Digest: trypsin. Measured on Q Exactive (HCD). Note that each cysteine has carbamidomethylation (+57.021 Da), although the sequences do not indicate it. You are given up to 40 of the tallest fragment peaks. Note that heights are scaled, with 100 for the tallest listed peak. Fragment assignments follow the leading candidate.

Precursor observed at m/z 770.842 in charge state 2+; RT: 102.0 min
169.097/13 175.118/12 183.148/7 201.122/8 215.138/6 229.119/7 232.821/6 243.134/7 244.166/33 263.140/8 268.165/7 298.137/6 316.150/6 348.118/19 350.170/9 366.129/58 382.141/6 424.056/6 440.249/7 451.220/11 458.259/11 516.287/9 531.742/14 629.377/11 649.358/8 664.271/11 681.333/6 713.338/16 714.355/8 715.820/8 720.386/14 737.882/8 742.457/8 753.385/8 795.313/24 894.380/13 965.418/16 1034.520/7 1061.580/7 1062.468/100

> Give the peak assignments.
  169.10 PA internal
  175.12 y1
  201.12 DL-CO internal
  229.12 DL internal
  268.17 PAV internal
  298.14 SDL-H2O internal
  316.15 SDL internal
  348.12 b3-H2O
  366.13 b3
  531.74 y9^2+
  664.27 y5
  795.31 y6
  894.38 y7
  965.42 y8
  1062.47 y9

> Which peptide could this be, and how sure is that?
1. YSDLPAVMEACER: 0.99

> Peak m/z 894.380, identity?
The peak at m/z 894.380 is assigned to y7, which represents the last 7 residues (VMEACER), charge 1+.

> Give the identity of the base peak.
The ion y9 accounts for m/z 1062.468: the last 9 residues (PAVMEACER), charge 1+.

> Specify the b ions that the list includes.
b3.

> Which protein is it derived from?
NADH dehydrogenase I chain G (nuoG, O66748), residues 474 to 486.